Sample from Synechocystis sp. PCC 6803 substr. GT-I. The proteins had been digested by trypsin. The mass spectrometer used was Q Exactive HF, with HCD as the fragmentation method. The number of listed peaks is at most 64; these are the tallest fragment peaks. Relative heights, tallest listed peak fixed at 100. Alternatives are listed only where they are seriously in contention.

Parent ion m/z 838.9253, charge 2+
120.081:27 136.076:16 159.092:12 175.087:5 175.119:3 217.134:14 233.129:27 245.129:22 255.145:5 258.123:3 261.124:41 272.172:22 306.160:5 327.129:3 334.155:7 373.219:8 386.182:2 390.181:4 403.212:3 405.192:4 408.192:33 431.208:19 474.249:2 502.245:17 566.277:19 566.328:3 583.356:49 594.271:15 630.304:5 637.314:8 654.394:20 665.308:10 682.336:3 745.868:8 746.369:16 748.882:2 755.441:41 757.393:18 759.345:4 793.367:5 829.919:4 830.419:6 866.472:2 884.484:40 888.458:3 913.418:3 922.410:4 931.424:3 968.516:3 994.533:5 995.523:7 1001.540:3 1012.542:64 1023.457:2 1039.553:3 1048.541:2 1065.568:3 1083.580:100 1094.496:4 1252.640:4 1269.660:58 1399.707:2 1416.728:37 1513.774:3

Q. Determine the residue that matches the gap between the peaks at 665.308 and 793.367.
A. Difference 128.059, in line with glutamine (Q) (residue mass 128.059).

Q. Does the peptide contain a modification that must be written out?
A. The answer is no.

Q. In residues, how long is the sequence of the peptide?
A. A total of 14 residues.

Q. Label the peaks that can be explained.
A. immonium F 120.08, immonium Y 136.08, immonium W 159.09, y_1+ 175.12, int. PF-CO 217.13, a_2+ 233.13, int. PF 245.13, y_2-NH3+ 255.15, int. WA 258.12, b_2+ 261.12, y_2+ 272.17, int. FW-CO 306.16, int. FW 334.16, y_3+ 373.22, int. WAQ 386.18, b_3-H2O+ 390.18, int. FWA 405.19, b_3+ 408.19, int. PFW 431.21, int. PFWA 502.25, a_4+ 566.28, y_5-NH3+ 566.33, y_5+ 583.36, b_4+ 594.27, int. PFWAQ 630.30, a_5+ 637.31, y_6+ 654.39, b_5+ 665.31, y_13-NH3++ 748.88, y_7+ 755.44, y_13++ 757.39, int. PFWAQE 759.35, b_6+ 793.37, precursor-H2O++ 829.92, precursor-NH3++ 830.42, y_8-H2O+ 866.47, y_8+ 884.48, b_7+ 922.41, y_9-H2O+ 994.53, y_9-NH3+ 995.52, y_9+ 1012.54, b_8+ 1023.46, y_10-H2O+ 1065.57, y_10+ 1083.58, b_9+ 1094.50, y_11-NH3+ 1252.64, y_11+ 1269.66, y_12-NH3+ 1399.71, y_12+ 1416.73, y_13+ 1513.77

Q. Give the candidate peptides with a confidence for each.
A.
* YPFWAQETAPLTPR	99%

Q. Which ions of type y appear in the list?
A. y1, y2, y3, y5, y6, y7, y8, y9, y10, y11, y12 and y13.